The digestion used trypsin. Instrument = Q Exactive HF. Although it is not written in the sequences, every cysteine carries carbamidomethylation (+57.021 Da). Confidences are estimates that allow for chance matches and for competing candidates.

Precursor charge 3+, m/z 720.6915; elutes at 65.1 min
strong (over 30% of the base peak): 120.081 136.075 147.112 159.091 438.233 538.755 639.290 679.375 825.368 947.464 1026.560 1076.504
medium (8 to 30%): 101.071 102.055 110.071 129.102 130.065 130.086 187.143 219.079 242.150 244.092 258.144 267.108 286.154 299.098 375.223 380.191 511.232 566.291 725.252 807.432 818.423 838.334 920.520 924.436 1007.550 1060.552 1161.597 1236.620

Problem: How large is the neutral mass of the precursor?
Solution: Evaluating 3 × (m/z − 1.00728) gives 2159.053 Da.

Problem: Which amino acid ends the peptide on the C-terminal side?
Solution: Lysine [K].

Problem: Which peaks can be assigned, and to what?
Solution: {"147.112": "y1 +K", "438.233": "y3 +YQ", "566.291": "y4 +Q", "679.375": "y5 +L", "807.432": "y6 +Q", "920.520": "y7 +L", "1007.550": "y8 +S", "1236.620": "y10 +ND", "267.108": "b2 +HE", "380.191": "b3 +L", "511.232": "b4 +M", "639.290": "b5 +Q", "825.368": "b6 +W", "924.436": "b7 +V", "129.102": "y1-H2O", "130.086": "y1-NH3", "258.144": "y2-NH3", "242.150": "internal LQ", "286.154": "internal WV", "101.071": "immonium Q", "102.055": "immonium E", "110.071": "immonium H", "136.075": "immonium Y", "159.091": "immonium W"}

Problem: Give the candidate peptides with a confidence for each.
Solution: HELMQWVNDSLQLQYQK - 99%

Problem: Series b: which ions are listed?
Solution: b2, b3, b4, b5, b6 and b7.